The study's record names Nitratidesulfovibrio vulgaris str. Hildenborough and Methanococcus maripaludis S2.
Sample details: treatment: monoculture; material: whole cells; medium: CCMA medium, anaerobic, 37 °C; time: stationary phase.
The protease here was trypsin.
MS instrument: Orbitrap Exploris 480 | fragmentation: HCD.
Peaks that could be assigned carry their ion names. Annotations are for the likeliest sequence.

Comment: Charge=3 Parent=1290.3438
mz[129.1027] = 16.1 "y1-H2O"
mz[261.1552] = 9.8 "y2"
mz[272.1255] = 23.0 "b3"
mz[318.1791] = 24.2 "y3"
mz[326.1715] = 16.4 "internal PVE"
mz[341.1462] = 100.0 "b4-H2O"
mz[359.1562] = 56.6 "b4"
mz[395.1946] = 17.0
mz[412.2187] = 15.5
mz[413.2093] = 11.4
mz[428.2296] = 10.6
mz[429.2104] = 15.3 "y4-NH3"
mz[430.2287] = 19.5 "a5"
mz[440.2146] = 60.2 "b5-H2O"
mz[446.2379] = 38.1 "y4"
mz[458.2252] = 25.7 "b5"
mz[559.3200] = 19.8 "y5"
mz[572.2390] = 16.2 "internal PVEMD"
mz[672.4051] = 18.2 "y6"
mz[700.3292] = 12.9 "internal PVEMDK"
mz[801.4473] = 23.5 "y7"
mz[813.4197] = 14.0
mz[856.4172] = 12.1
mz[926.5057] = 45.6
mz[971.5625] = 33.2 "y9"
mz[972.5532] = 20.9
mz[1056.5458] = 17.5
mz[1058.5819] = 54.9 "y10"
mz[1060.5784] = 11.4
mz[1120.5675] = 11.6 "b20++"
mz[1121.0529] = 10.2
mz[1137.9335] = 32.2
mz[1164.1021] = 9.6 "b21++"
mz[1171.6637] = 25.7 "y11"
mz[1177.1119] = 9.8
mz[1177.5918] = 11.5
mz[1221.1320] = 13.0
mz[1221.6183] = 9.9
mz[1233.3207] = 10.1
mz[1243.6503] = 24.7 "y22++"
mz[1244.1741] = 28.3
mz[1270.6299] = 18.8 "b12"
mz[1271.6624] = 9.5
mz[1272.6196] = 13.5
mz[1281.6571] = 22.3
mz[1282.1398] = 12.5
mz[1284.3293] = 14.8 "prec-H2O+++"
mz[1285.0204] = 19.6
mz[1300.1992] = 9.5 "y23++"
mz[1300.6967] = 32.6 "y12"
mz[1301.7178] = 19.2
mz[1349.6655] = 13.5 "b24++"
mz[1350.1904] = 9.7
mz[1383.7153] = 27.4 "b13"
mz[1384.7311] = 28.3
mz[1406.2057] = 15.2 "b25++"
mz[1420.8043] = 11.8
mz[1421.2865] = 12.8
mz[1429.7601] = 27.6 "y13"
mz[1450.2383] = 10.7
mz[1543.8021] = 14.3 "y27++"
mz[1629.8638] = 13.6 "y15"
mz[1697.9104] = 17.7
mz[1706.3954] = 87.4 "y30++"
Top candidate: GDVSVPVEMDKILPEKIQ[Deamidated]EMSLEEISGIELIQGNK
Confidence in the match: 45%
Alternatives: GDVSVPVEMDKIIPEKIQ[Deamidated]EMSLEEISGIELIQGNK (confidence 45%)
Neutral mass: 3868.010 Da